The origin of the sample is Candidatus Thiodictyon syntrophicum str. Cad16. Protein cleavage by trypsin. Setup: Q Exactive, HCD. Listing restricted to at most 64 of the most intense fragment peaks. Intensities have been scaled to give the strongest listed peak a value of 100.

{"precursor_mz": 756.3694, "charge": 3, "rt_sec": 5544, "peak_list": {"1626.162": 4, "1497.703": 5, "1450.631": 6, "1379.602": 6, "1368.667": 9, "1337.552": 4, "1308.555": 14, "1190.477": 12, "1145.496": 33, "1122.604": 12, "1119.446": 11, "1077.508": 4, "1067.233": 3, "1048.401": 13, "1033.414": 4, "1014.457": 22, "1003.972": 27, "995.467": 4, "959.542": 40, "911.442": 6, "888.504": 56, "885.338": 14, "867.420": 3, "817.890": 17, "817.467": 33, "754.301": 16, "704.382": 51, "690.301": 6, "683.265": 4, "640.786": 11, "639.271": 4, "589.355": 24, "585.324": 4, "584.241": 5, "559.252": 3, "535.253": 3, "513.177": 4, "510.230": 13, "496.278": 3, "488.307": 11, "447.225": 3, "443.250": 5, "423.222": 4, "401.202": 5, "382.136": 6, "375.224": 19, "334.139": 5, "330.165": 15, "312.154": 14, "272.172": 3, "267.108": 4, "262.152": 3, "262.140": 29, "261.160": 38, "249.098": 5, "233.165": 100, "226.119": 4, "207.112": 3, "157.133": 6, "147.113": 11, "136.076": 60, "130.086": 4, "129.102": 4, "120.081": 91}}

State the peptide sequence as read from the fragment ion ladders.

For precursor m/z 756.3694 and charge 3+: neutral mass 2266.086 Da.

With water plus a proton (19.018) as the starting point, the y ladder from the C-terminus reads:
y1 147.113: +128.095 = K
y2 262.140: +115.027 = D
y3 375.224: +113.084 = L/I
y4 488.307: +113.083 = L/I
y5 589.355: +101.048 = T
y6 704.382: +115.027 = D
y7 817.467: +113.085 = L/I
y8 888.504: +71.037 = A
y9 959.542: +71.038 = A
y10 1122.604: +163.062 = Y
y12 1368.667: +246.063 = possibly D + M
y13 1497.703: +129.036 = E
Step from the last y ion to MH+: 769.39 = a gap, left open

b series, N-terminal end first, starting from the mass of a proton (1.007):
b2 261.160: +260.153 = possibly F + L/I
b 447.225: +186.065 = possibly W, or A + D, or E + G
b 1014.457: +567.232 = a gap, left open
b 1145.496: +131.039 = M
b 1308.555: +163.059 = Y
b 1379.602: +71.047 = A
b 1450.631: +71.029 = A

b 447.225 plus y 1497.703 differs from the neutral mass plus two protons by 323.17 = a gap, left open
b 1014.457 plus y 1368.667 differs from the neutral mass plus two protons by 115.02 = D

From these steps alone: <260.153><186.065><323.17>EDMYAALDTLLDK. Mass does not tell L from I, so L stands for either.

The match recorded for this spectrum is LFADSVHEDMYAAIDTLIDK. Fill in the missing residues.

LF accounts for the 260.153 gap (calc. 260.152).
AD accounts for the 186.065 gap (calc. 186.064).
SVH accounts for the 323.17 gap (calc. 323.159).
The peptide's calculated mass is 2266.083 Da.

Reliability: confident, 99%
Fragment annotation: 120.08 F immonium; 129.10 y1-H2O; 130.09 y1-NH3; 136.08 Y immonium; 147.11 y1; 233.17 a2; 249.10 internal-HE-H2O; 261.16 b2; 262.14 y2; 267.11 internal-HE; 312.15 internal-IDT-H2O; 330.17 internal-IDT; 334.14 internal-FAD; 375.22 y3; 382.14 internal-HED; 401.20 internal-AIDT; 443.25 internal-IDTL; 447.23 b4; 488.31 y4; 513.18 internal-HEDM; 589.36 y5; 690.30 b12++; 704.38 y6; 817.47 y7; 817.89 y14++; 867.42 y15++; 888.50 y8; 959.54 y9; 995.47 y18-NH3++; 1003.97 y18++; 1014.46 b9; 1077.51 y19++; 1122.60 y10; 1145.50 b10; 1308.56 b11; 1368.67 y12; 1379.60 b12; 1450.63 b13; 1497.70 y13